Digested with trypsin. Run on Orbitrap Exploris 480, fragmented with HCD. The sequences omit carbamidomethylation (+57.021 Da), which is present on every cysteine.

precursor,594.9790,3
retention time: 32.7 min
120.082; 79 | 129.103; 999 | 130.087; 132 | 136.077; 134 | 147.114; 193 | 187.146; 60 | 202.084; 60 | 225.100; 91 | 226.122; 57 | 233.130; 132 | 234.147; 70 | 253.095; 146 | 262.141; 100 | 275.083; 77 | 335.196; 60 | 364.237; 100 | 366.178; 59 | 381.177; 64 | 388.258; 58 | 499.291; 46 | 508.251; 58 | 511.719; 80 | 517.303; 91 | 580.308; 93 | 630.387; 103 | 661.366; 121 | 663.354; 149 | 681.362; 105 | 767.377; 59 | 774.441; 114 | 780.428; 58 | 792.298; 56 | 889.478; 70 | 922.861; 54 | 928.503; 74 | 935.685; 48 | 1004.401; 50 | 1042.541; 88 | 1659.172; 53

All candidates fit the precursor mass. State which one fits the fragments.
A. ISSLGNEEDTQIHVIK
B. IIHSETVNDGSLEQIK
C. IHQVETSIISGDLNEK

Which one? B, IIHSETVNDGSLEQIK. b and y ions with a match: 1 for A, 9 for B and 1 for C.

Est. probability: 0.99
Interpreted peaks:
| m/z | ion |
|---|---|
| 129.103 | y1-H2O |
| 130.087 | y1-NH3 |
| 147.114 | y1 |
| 364.237 | b3 |
| 388.258 | y3 |
| 499.291 | y4-H2O |
| 517.303 | y4 |
| 580.308 | b5 |
| 630.387 | y5 |
| 663.354 | b6-H2O |
| 681.362 | b6 |
| 774.441 | y7 |
| 780.428 | b7 |